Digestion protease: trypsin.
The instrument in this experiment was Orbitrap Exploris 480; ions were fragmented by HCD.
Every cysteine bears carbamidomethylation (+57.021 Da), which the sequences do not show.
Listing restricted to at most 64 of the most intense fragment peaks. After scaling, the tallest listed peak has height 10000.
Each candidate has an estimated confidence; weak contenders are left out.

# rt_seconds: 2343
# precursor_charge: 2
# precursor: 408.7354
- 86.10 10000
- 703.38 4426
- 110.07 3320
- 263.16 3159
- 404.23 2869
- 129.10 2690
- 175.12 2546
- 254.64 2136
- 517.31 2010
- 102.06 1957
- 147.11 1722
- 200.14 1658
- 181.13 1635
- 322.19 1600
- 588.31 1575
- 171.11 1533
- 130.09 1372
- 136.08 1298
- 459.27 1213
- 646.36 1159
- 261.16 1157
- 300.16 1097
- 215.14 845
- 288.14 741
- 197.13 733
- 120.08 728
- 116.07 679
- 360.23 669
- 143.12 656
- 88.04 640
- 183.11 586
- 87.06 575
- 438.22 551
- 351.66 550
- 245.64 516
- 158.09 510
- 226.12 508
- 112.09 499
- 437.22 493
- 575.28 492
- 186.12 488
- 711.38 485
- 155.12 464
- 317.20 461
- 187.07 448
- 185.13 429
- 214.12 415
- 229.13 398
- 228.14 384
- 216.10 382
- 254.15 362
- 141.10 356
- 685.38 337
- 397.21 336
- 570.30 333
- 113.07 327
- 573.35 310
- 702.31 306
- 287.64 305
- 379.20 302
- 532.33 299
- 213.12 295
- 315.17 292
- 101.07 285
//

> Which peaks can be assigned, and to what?
L/I immonium 86.10, y7 703.38, y4 404.23, y1 175.12, y5 517.31, E immonium 102.06, b2 171.11, y6 646.36, b3 300.16, a2 143.12, y1-NH3 158.09, R-NH3 immonium 112.09, y3 317.20, y2-NH3 229.13, y6-NH3++ 315.17

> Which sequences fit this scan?
LGEISAAR
Confidence in the match: 0.99